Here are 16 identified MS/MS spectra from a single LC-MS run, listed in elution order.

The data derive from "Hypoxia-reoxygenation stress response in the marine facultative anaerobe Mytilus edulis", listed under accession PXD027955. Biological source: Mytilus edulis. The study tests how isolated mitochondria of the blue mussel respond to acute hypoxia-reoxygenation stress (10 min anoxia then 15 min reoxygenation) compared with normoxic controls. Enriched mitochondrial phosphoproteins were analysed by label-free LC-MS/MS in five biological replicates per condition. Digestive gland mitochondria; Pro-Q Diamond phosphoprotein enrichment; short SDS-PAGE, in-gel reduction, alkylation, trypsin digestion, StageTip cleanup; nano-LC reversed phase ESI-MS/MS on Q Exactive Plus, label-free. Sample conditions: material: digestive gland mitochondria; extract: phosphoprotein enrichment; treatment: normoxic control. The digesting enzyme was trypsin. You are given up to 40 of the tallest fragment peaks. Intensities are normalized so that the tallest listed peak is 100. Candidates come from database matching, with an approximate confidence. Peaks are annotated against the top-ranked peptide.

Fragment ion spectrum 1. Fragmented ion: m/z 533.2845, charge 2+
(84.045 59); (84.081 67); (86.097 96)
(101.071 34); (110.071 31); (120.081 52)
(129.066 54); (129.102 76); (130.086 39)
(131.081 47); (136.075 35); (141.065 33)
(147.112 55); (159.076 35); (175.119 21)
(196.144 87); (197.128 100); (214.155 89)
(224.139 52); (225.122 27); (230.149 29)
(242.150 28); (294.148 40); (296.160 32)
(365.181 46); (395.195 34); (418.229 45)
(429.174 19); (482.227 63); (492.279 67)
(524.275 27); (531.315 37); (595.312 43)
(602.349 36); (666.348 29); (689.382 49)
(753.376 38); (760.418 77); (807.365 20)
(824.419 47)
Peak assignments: 84.045: imm(Q-17); 84.081: imm(K-17); 86.097: imm(L/I); 101.071: a_1; 129.102: y_1-18; 130.086: y_1-17; 131.081: int. AS-28; 141.065: int. AS-18; 147.112: y_1; 159.076: int. AS; 214.155: a_2; 224.139: b_2-18; 225.122: b_2-17; 230.149: y_2-64; 242.150: b_2; 294.148: y_2; 296.160: b_3-17; 395.195: y_3; 418.229: y_4-64; 482.227: y_4; 524.275: prec-18^2+; 531.315: y_5-64; 595.312: y_5; 602.349: y_6-64; 666.348: y_6; 689.382: y_7-64; 753.376: y_7; 760.418: y_8-64; 824.419: y_8
Match: QLASALSTM(ox)K
Est. probability: 0.99
Calculated mass: 1064.5536 Da
Cleavages seen: 8 of 9
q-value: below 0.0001
Organism: Mytilus edulis
Observed mass: 1064.554 Da
Residues the ladder does not order: Q1-L2

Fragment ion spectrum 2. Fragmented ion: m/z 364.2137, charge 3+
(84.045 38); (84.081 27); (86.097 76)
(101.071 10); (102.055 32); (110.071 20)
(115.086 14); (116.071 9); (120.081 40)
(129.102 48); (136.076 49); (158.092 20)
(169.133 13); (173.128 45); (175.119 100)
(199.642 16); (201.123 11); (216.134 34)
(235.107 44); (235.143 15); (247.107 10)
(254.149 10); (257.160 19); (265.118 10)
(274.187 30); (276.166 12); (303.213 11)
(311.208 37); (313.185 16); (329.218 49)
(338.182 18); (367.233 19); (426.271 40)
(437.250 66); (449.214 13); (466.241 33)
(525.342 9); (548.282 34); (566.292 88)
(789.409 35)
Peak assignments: 84.045: imm(E-18); 84.081: imm(K-17); 86.097: imm(L/I); 102.055: imm(E); 136.076: imm(Y); 158.092: y_1-17; 175.119: y_1; 216.134: b_2; 257.160: y_2-17; 274.187: y_2; 311.208: b_3-18; 329.218: b_3; 426.271: b_4; 437.250: y_3; 525.342: b_5; 548.282: y_4-18; 566.292: y_4
Match: SKIPVEYVR
Est. probability: 0.99
Calculated mass: 1089.6182 Da
Cleavages seen: 7 of 8
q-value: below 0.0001
Observed mass: 1089.619 Da
Residues the ladder does not order: S1-K2

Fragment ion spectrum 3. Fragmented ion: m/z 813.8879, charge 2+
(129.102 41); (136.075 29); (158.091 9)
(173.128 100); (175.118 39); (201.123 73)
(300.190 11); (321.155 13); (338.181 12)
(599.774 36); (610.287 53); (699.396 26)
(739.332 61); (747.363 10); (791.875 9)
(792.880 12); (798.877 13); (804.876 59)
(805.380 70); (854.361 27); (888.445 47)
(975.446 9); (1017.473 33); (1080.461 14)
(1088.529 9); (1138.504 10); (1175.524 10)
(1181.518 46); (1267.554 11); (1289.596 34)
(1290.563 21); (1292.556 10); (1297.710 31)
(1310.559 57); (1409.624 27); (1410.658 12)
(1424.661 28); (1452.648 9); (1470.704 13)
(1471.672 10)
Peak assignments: 136.075: imm(Y); 158.091: y_1-17; 173.128: a_2; 175.118: y_1; 201.123: b_2; 300.190: b_3; 321.155: y_2-17; 338.181: y_2; 599.774: y_10^2+; 610.287: y_5; 739.332: y_6; 804.876: prec-18^2+; 805.380: prec-17^2+; 854.361: y_7; 888.445: b_8; 1017.473: b_9; 1080.461: y_9-17; 1088.529: b_10; 1181.518: y_10-17; 1289.596: b_12; 1310.559: y_11-17; 1409.624: y_12-17; 1424.661: a_13; 1452.648: b_13
Match: SIVETSRDEASNYR
Est. probability: 0.99
Calculated mass: 1625.7645 Da
Cleavages seen: 9 of 13
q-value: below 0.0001
Organism: Mytilus edulis
Observed mass: 1625.761 Da
Residues the ladder does not order: S1-I2, T5-R7, S11-N12

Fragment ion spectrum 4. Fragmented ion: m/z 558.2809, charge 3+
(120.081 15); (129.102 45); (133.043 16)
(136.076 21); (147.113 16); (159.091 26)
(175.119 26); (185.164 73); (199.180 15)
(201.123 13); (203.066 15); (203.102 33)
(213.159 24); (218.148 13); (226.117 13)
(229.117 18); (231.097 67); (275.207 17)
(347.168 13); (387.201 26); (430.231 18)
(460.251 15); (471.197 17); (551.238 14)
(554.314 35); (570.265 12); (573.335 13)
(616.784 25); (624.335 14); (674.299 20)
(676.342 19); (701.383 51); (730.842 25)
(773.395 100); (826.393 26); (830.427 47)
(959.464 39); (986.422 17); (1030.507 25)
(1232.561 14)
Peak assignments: 120.081: imm(F); 175.119: y_1; 185.164: a_2; 213.159: b_2; 554.314: y_5; 616.784: y_11^2+; 674.299: y_12^2+; 701.383: y_6; 730.842: y_13^2+; 830.427: y_7; 959.464: y_8; 1030.507: y_9; 1232.561: y_11
Match: LVLDSDAEEFGGHKR
Est. probability: 0.99
Calculated mass: 1671.8216 Da
Cleavages seen: 9 of 14
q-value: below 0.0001
Organism: Mytilus edulis
Observed mass: 1671.821 Da
Residues the ladder does not order: L1-V2, S5-D6, G11-K14

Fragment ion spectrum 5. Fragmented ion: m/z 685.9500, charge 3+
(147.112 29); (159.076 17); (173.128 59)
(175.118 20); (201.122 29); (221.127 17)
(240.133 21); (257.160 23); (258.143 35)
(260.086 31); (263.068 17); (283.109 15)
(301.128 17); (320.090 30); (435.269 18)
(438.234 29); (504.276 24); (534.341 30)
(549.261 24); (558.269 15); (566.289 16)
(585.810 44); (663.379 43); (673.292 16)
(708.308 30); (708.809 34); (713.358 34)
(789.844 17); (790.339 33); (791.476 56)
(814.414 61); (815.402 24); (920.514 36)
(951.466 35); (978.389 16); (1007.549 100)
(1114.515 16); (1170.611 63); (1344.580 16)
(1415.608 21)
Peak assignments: 147.112: y_1; 159.076: b_2; 257.160: y_2-18; 258.143: y_2-17; 260.086: int. SGD; 320.090: int. GDM(ox); 438.234: y_3; 549.261: y_4-17; 566.289: y_4; 708.308: y_11^2+; 708.809: y_11^2+ iso1; 713.358: y_5; 789.844: y_12^2+; 814.414: y_6; 951.466: y_7; 1114.515: y_8; 1344.580: y_10; 1415.608: y_11
Match: ASGDM(ox)YADDYHTFQYQK
Est. probability: 0.99
Calculated mass: 2054.8316 Da
Cleavages seen: 11 of 16
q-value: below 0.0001
Organism: Mytilus edulis
Observed mass: 2054.828 Da
Residues the ladder does not order: A1-S2, G3-M5, Y15-Q16

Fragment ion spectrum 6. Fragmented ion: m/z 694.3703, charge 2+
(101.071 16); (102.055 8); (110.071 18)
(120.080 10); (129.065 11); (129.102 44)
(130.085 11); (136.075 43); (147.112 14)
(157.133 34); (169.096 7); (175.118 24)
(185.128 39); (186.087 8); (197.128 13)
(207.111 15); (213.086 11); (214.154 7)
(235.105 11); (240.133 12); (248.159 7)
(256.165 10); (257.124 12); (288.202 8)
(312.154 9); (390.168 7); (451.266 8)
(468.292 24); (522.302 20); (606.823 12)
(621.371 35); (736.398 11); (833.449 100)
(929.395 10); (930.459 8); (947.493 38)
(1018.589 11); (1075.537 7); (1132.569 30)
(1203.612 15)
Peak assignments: 101.071: imm(Q); 129.065: int. AG; 136.075: imm(Y); 157.133: a_2; 175.118: y_1; 185.128: b_2; 186.087: int. GQ; 207.111: int. AY-28; 213.086: int. PD; 235.105: int. AY; 256.165: b_3; 257.124: int. AGQ; 288.202: y_2; 312.154: int. PDV; 451.266: y_3; 522.302: y_4; 621.371: y_5; 736.398: y_6; 833.449: y_7; 930.459: y_8-17; 947.493: y_8; 1132.569: y_10; 1203.612: y_11
Match: ALAGQNPDVAYLR
Est. probability: 0.99
Calculated mass: 1386.7256 Da
Cleavages seen: 10 of 12
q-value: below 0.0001
Observed mass: 1386.726 Da
Residues the ladder does not order: A1-L2, G4-Q5

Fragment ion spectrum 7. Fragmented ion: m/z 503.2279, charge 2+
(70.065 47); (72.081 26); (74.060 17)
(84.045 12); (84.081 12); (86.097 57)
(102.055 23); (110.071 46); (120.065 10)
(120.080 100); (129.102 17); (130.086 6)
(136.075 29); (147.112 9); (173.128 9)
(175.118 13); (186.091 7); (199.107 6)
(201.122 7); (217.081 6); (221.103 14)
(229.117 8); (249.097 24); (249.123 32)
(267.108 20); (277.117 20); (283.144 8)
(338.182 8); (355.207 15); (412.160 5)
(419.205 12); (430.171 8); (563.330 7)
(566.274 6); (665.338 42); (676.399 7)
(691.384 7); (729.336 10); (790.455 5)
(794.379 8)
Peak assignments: 70.065: imm(P); 84.045: imm(E-18); 102.055: imm(E); 120.080: imm(F); 136.075: imm(Y); 175.118: y_1; 249.123: a_2; 277.117: b_2; 355.207: y_3-64; 419.205: y_3; 566.274: y_4; 665.338: y_5-64; 729.336: y_5; 794.379: y_6-64
Match: FEYFPM(ox)R
Est. probability: 0.99
Calculated mass: 1004.4426 Da
Cleavages seen: 4 of 6
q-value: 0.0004
Organism: Mytilus edulis
Observed mass: 1004.441 Da
Residues the ladder does not order: F1-E2, P5-M6

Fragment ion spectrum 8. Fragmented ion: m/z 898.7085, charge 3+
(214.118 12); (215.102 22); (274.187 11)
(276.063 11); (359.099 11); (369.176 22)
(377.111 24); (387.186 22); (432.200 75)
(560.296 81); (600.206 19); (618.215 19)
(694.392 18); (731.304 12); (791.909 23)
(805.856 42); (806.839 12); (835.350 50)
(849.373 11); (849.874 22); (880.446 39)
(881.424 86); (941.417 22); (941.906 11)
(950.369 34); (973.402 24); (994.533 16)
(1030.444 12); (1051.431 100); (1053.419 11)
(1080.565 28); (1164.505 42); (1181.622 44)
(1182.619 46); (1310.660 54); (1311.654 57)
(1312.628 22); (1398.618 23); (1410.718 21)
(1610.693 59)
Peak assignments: 276.063: int. C(cam)D; 359.099: int. TC(cam)D-18; 377.111: int. TC(cam)D; 432.200: y_3; 560.296: y_4; 618.215: b_6-18; 731.304: b_7-18; 805.856: y_13^2+; 835.350: y_6; 849.373: y_14^2+; 950.369: y_7; 973.402: y_16^2+; 1051.431: y_8; 1164.505: y_9; 1398.618: y_11; 1610.693: y_13
Match: TGTC(cam)DTIM(ox)TSPDSFITDC(cam)DKPC(cam)R
Est. probability: 0.90
Calculated mass: 2693.1077 Da
Cleavages seen: 10 of 22
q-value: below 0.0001
Organism: Mytilus edulis
Observed mass: 2693.104 Da
Residues the ladder does not order: T1-I7, M8-T9, P11-D12, S13-F14, C18-D19, P21-R23
Probable co-eluting peptide: VDATVETSLGEKYEVR, charge 2, m/z 898.46; its peaks: 215.102: b_2; 274.187: y_2; 387.186: b_4; 880.446: y_7; 1080.565: y_9; 1310.660: y_11

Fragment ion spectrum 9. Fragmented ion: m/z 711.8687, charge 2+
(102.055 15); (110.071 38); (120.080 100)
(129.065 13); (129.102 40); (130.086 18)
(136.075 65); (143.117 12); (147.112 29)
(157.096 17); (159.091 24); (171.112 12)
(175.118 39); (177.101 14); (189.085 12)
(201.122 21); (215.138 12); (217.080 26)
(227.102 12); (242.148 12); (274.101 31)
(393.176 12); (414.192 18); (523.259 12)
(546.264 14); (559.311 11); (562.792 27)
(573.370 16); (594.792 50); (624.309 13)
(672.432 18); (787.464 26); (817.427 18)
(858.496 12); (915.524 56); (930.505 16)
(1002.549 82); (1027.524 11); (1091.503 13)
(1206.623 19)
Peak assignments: 120.080: imm(F); 129.065: int. GA; 175.118: y_1; 189.085: a_2; 201.122: int. SI; 217.080: b_2; 274.101: b_3; 573.370: y_5; 672.432: y_6; 787.464: y_7; 858.496: y_8; 915.524: y_9; 1002.549: y_10; 1206.623: y_12
Match: TDGFSGADVSIVVR
Est. probability: 0.90
Calculated mass: 1421.7151 Da
Cleavages seen: 9 of 13
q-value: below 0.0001
Organism: Mytilus edulis
Observed mass: 1421.723 Da
Residues the ladder does not order: T1-D2, S10-V13

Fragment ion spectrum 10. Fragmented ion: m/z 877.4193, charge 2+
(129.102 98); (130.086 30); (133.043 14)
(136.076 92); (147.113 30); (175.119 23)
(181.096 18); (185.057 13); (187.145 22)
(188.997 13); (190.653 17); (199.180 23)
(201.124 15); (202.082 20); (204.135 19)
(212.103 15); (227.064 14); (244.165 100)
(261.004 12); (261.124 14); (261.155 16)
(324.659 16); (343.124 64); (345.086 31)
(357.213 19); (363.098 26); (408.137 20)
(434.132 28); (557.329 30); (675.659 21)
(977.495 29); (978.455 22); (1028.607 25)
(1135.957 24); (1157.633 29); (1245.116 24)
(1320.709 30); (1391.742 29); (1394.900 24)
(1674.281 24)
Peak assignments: 129.102: y_1-18; 130.086: y_1-17; 133.043: imm(C(cam)); 136.076: imm(Y); 147.113: y_1; 185.057: b_2-18; 201.124: int. IS; 244.165: y_2; 345.086: b_3-18; 357.213: int. KLD; 363.098: b_3; 408.137: int. YED; 434.132: b_4; 1028.607: y_9; 1157.633: y_10; 1320.709: y_11; 1391.742: y_12
Match: DSC(cam)AYEDISKLDLPK
Est. probability: 0.90
Calculated mass: 1752.8240 Da
Cleavages seen: 6 of 14
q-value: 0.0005
Organism: Mytilus edulis
Observed mass: 1752.824 Da
Residues the ladder does not order: D1-C3, D7-L13

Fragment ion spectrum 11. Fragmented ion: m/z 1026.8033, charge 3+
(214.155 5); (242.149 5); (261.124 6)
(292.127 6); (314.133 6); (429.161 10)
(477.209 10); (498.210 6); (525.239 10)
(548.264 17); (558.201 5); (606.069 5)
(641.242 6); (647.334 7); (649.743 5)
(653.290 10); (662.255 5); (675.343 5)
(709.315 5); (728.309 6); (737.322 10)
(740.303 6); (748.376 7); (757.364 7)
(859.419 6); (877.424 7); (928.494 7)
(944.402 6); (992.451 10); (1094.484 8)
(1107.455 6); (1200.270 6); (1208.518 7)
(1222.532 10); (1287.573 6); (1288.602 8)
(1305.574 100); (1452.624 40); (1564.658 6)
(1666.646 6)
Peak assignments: 214.155: int. QI-28; 242.149: int. QI; 261.124: b_2; 292.127: int. YQ; 314.133: int. PTD; 429.161: int. PTDD; 477.209: b_4; 548.264: y_5; 558.201: int. PTDDE; 647.334: y_6; 653.290: y_12^2+; 737.322: b_6; 748.376: y_7; 859.419: y_8-18; 877.424: y_8; 992.451: y_9; 1094.484: b_10; 1107.455: y_10; 1208.518: y_11; 1222.532: b_11; 1287.573: y_12-18; 1305.574: y_12; 1452.624: y_13
Match: IM(ox)SELM(ox)SNGVQIYQFPTDDETVADTNK
Est. probability: 0.99
Calculated mass: 3077.3845 Da
Cleavages seen: 14 of 26
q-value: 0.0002
Organism: Mytilus edulis
Observed mass: 3077.388 Da
Residues the ladder does not order: I1-M2, S3-E4, L5-M6, S7-V10, I12-Q14, A23-K27

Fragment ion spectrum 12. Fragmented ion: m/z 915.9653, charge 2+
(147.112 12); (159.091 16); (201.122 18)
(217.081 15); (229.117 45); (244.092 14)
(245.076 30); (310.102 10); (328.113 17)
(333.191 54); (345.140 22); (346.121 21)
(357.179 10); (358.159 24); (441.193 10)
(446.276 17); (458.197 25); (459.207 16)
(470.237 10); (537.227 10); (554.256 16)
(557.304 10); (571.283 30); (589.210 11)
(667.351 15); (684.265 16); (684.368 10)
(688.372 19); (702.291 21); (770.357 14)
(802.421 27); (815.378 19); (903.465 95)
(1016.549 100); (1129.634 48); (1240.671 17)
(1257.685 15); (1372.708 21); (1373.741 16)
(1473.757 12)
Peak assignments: 147.112: y_1; 159.091: imm(W); 201.122: a_2; 217.081: int. TD; 229.117: b_2; 244.092: int. DQ; 245.076: int. DE; 328.113: int. DET-18; 333.191: y_2; 345.140: int. TDQ; 346.121: int. DET; 358.159: b_3; 441.193: b_4-18; 446.276: y_3; 458.197: int. TNNQ; 459.207: b_4; 470.237: int. NNQI; 557.304: y_4-17; 688.372: y_5; 702.291: b_6; 802.421: y_6; 815.378: b_7; 903.465: y_7; 1016.549: y_8; 1129.634: y_9; 1240.671: y_10-17; 1257.685: y_10; 1372.708: y_11; 1473.757: y_12
Match: IDETDQLLTNNQIWK
Est. probability: 0.99
Calculated mass: 1829.9159 Da
Cleavages seen: 12 of 14
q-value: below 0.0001
Observed mass: 1829.916 Da
Residues the ladder does not order: I1-D2, N11-Q12

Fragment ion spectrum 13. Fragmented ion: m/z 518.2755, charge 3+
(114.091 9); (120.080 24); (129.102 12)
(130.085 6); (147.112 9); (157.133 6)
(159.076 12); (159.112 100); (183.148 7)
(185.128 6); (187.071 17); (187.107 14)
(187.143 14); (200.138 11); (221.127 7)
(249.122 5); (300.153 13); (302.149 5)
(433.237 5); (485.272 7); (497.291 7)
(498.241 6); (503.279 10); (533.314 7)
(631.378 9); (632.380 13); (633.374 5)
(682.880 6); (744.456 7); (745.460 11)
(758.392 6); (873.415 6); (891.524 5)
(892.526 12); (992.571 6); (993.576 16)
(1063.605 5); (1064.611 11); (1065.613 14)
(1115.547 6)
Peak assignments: 120.080: imm(F); 200.138: a_2; 498.241: y_4; 758.392: y_6; 873.415: y_7; 1115.547: y_9
Match: NLPLELDFLHEGR
Est. probability: 0.90
Runners-up: ILDGYPFDVC(cam)ILK - 0.10
Calculated mass: 1551.8045 Da
Cleavages seen: 4 of 12
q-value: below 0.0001
Organism: Mytilus edulis
Observed mass: 1551.805 Da
Residues the ladder does not order: N1-L4, E5-L6, F8-L9, H10-R13

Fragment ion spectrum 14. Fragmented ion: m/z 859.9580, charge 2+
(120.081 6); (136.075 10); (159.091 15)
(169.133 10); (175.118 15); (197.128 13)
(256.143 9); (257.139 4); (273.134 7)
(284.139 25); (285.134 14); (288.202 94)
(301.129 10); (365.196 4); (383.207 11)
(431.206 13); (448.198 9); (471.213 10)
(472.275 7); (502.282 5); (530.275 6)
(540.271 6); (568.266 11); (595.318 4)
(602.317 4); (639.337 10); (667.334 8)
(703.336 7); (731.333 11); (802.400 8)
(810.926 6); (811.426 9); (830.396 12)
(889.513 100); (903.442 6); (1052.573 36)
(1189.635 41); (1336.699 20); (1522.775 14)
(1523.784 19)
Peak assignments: 120.081: imm(F); 136.075: imm(Y); 159.091: imm(W); 169.133: a_2; 175.118: y_1; 197.128: b_2; 256.143: int. PW-28; 257.139: int. FH-28; 273.134: int. HY-28; 284.139: int. PW; 285.134: int. FH; 288.202: y_2; 301.129: int. HY; 365.196: b_3-18; 383.207: b_3; 431.206: int. PWF; 448.198: int. FHY; 471.213: int. WFH; 502.282: a_4; 530.275: b_4; 568.266: int. PWFH; 595.318: y_9^2+; 602.317: int. PIIYD; 639.337: a_5; 667.334: b_5; 731.333: int. PWFHY; 802.400: a_6; 830.396: b_6; 889.513: y_7; 1052.573: y_8; 1189.635: y_9; 1336.699: y_10; 1522.775: y_11; 1523.784: y_11 iso1
Match: VPWFHYPIIYDIR
Est. probability: 0.99
Calculated mass: 1717.8980 Da
Cleavages seen: 7 of 12
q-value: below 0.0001
Organism: Mytilus edulis
Observed mass: 1717.901 Da
Residues the ladder does not order: V1-P2, P7-D11

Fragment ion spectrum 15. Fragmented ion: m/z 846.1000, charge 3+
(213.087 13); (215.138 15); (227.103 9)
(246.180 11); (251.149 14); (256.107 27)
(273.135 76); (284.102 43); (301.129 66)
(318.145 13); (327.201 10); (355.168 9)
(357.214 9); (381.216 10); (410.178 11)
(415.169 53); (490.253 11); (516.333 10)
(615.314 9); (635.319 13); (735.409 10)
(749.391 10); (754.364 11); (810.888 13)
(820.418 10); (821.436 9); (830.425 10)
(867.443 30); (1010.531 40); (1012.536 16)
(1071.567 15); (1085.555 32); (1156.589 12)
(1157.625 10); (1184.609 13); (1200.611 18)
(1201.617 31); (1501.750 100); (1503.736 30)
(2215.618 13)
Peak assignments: 215.138: int. LT; 246.180: y_2; 273.135: a_2; 284.102: b_2-17; 301.129: b_2; 318.145: int. PGY; 327.201: int. NVL; 357.214: y_3-18; 415.169: b_3; 490.253: y_4; 635.319: int. PGYVAF; 754.364: y_6; 867.443: y_7; 1085.555: y_9; 1184.609: y_10; 1501.750: y_13
Match: NWNVLAVTHPGYVAFLTYDEVK
Est. probability: 0.90
Calculated mass: 2535.2798 Da
Cleavages seen: 9 of 21
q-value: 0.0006
Organism: Mytilus edulis
Observed mass: 2535.278 Da
Residues the ladder does not order: N1-W2, V4-H9, P10-Y12, A14-F15, T17-Y18, D19-E20, V21-K22

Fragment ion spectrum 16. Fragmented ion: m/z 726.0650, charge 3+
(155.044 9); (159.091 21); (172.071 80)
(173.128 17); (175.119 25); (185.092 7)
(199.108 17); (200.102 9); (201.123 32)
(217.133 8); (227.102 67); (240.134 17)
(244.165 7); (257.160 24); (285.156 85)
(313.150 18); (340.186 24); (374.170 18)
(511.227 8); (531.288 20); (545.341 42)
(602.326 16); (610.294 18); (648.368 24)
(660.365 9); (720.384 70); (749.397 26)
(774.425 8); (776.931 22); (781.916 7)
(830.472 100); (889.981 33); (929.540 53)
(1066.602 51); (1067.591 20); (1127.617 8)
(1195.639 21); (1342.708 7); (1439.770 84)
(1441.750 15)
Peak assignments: 155.044: b_2-17; 172.071: b_2; 173.128: int. SL-28; 175.119: y_1; 199.108: int. PE-28; 201.123: int. SL; 227.102: int. PE; 257.160: a_3; 285.156: b_3; 340.186: int. IPE; 374.170: int. PFE; 511.227: int. PFEH; 545.341: y_5; 610.294: int. PFEHV; 660.365: y_6; 720.384: y_13^2+; 776.931: y_14^2+; 830.472: y_8; 889.981: y_16^2+; 929.540: y_9; 1066.602: y_10; 1195.639: y_11; 1342.708: y_12; 1439.770: y_13
Match: GNLIPEIPFEHVGIDSLLGR
Est. probability: 0.99
Calculated mass: 2175.1688 Da
Cleavages seen: 13 of 19
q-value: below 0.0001
Organism: Mytilus edulis
Observed mass: 2175.173 Da
Residues the ladder does not order: G1-N2, P5-E6, G13-I14, S16-G19